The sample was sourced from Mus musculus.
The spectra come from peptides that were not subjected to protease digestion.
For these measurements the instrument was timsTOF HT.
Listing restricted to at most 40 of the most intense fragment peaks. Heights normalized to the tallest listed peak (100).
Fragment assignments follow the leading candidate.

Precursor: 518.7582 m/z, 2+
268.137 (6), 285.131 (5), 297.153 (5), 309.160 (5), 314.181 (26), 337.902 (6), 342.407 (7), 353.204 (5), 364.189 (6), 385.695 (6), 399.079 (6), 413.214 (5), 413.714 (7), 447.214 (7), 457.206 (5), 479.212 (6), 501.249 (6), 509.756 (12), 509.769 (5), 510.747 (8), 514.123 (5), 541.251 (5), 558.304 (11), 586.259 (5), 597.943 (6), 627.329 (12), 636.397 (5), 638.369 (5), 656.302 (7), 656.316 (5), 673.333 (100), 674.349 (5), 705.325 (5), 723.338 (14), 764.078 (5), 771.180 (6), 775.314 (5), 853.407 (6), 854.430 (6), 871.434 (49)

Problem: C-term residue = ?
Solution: Phenylalanine, symbol F.

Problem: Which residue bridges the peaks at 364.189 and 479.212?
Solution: Observed 115.023, residue mass 115.027, matched to aspartate (D).

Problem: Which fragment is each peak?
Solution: 364.189 y3 +PTF | 479.212 y4 +D | 723.338 y6 +PF | 314.181 b3 +KGQ | 558.304 b5 +PF | 673.333 b6 +D | 385.695 b7 2+ +P | 871.434 b8 +T | 705.325 y6-H2O | 297.153 b3-NH3 | 656.302 b6-NH3 | 509.756 precursor-H2O 2+ | 457.206 PFDP internal

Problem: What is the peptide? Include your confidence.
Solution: KGQPFDPTF
Assignment confidence: 99%

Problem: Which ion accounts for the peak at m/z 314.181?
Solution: The signal at m/z 314.181 is annotated b3: the first 3 residues (KGQ), charge 1+.

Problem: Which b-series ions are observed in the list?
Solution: b3, b5, b6, b7 and b8.

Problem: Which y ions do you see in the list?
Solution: y3, y4 and y6.